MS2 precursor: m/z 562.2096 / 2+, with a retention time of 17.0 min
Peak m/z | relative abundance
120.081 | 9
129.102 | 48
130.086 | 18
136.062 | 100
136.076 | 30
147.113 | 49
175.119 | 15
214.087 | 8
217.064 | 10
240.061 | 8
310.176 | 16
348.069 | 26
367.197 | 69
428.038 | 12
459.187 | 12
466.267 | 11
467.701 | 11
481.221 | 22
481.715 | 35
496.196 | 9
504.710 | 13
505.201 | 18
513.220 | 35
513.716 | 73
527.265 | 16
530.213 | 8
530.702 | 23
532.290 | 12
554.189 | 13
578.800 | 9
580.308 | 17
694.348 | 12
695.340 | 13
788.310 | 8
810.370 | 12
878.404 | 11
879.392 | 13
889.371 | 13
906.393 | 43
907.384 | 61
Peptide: M[+15.9949]S[+79.9663]DNNVGYK [very strong]
Modified residues: oxidation on M1 and phosphorylation on S2
Molecular formula: C42H67N12O20PS
Theoretical neutral mass: 1122.4053 Da
Mass error: -0.6 ppm
Matched intensity: 35%
Bond coverage: 6 of 8
Measured neutral mass: 1122.405 Da
Peak annotations:
- y1+, 147.113
- y2+, 310.176
- y3+, 367.197
- y4+, 466.267
- y5+, 580.308
- y6+, 694.348
- y1-H2O+, 129.102
- y1-NH3+, 130.086
- y8-H3PO4+, 878.404
- b2-H3PO4+, 217.064
- p-H3PO4++, 513.220
- p-CH4SO++, 530.213
- Y immonium, 136.076

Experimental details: Taxonomy: Pseudomonas aeruginosa PAO1. Experimental condition: strain: PAO1; genotype: overexpression of pfkA-pfkB-pfpC (KKP) from pHERD20T; treatment: L-arabinose induction; medium: LB with ampicillin. For digestion, trypsin was used. Fragment spectra were generated by HCD and measured on Q Exactive HF.